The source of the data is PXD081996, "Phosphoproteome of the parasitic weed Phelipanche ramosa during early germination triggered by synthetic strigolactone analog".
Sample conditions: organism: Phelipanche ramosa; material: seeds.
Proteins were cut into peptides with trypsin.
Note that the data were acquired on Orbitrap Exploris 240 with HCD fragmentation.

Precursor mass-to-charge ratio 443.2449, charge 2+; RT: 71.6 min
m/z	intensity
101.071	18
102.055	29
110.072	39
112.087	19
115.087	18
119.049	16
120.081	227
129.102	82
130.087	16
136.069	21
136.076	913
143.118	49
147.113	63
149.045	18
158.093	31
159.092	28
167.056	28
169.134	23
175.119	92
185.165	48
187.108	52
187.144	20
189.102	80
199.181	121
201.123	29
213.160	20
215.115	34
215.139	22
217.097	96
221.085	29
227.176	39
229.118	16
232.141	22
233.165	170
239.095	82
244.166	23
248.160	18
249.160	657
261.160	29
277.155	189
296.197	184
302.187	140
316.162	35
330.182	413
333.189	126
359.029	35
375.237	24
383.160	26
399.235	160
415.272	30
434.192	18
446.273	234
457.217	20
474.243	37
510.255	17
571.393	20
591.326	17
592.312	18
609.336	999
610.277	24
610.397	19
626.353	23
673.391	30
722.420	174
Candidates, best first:
1. YLYLTGR - firm, 99%
Chemical formula: C42H64N10O11
Monoisotopic mass: 884.4756 Da
Precursor error: -0.4 ppm
Share of listed intensity explained: 57%
Backbone bonds with an ion: 6 of 6
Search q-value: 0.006
Precursor neutral mass: 884.475 Da
Ion assignments: immonium R-NH3 at 112.087 | immonium Y at 136.076 | y1-NH3 at 158.093 | y1 at 175.119 | internal LT-CO at 187.144 | y2-NH3 at 215.115 | internal LT at 215.139 | y2 at 232.141 | a2 at 249.160 | b2 at 277.155 | y3-NH3 at 316.162 | y3 at 333.189 | y4 at 446.273 | y5-H2O at 591.326 | y5-NH3 at 592.312 | y5 at 609.336 | y6 at 722.420